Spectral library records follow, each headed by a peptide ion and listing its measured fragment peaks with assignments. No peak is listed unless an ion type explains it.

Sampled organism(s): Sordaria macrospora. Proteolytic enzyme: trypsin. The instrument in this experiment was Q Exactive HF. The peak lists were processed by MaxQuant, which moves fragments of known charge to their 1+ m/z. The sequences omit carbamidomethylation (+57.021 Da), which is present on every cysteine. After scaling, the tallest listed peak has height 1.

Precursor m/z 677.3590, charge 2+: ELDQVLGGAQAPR
peak_mz:101.072 rel:0.15 id:immonium Q
peak_mz:102.056 rel:0.10 id:a1
peak_mz:129.067 rel:0.06 id:int(GA)
peak_mz:175.120 rel:0.19 id:y1
peak_mz:186.088 rel:0.11 id:int(GGA)
peak_mz:200.141 rel:0.05 id:int(QV-CO)
peak_mz:215.140 rel:0.42 id:a2
peak_mz:225.124 rel:0.17 id:b2-H2O
peak_mz:228.135 rel:0.06 id:int(QV)
peak_mz:229.119 rel:0.04 id:int(LD)
peak_mz:243.134 rel:0.17 id:b2
peak_mz:244.094 rel:0.42 id:int(DQ)
peak_mz:255.147 rel:0.15 id:y2-NH3
peak_mz:272.173 rel:0.23 id:y2
peak_mz:340.152 rel:0.20 id:b3-H2O
peak_mz:343.162 rel:0.11 id:int(DQV)
peak_mz:343.211 rel:0.10 id:y3
peak_mz:357.179 rel:0.22 id:int(LDQ)
peak_mz:468.209 rel:0.18 id:b4-H2O
peak_mz:486.224 rel:0.06 id:b4
peak_mz:567.279 rel:0.04 id:b5-H2O
peak_mz:585.286 rel:0.06 id:b5
peak_mz:599.324 rel:0.13 id:y6
peak_mz:656.348 rel:1.00 id:y7
peak_mz:769.435 rel:0.99 id:y8
peak_mz:868.506 rel:0.24 id:y9
P(correct): 99%